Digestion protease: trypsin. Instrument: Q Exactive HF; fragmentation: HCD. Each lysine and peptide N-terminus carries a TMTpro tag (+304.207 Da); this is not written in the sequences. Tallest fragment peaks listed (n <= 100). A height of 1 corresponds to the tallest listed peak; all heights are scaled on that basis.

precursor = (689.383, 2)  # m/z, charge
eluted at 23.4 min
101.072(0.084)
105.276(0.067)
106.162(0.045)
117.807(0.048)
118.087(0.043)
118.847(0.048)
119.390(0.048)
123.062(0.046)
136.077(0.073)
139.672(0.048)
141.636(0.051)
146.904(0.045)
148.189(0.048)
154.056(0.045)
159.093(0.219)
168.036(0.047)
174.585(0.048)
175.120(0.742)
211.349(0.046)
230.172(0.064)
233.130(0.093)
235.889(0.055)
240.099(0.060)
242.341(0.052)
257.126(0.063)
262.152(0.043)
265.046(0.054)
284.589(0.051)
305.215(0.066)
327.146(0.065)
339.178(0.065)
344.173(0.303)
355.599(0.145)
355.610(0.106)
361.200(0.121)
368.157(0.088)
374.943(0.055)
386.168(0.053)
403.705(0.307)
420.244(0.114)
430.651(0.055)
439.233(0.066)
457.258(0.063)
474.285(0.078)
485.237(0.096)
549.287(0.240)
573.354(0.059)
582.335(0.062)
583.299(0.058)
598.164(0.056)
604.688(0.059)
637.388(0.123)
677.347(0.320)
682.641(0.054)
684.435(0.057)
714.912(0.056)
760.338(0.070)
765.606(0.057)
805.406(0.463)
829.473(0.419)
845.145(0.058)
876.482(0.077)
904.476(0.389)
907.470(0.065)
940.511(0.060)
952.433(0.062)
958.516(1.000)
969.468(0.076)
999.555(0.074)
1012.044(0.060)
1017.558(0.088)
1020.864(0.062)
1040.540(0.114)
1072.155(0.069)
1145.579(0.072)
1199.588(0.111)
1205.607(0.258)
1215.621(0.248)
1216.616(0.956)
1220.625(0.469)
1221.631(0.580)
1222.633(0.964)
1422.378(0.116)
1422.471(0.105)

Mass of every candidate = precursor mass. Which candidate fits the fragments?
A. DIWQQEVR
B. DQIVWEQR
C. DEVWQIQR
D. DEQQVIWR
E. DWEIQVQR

D, sequence DEQQVIWR. The number of matched b and y ions is 3 for A, 3 for B, 5 for C, 12 for D and 3 for E.

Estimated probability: 0.99
Ions assigned:
101.072,imm(Q)
159.093,imm(W)
175.120,y1
305.215,cleaved tag
344.173,y2-NH3
361.200,y2
368.157,internal EQQ-H2O
386.168,internal EQQ
420.244,b1
457.258,y3-NH3
474.285,y3
485.237,internal EQQV
549.287,b2
573.354,y4
677.347,b3
805.406,b4
829.473,y6
876.482,a5
904.476,b5
940.511,y7-H2O
958.516,y7
999.555,b6-H2O
1017.558,b6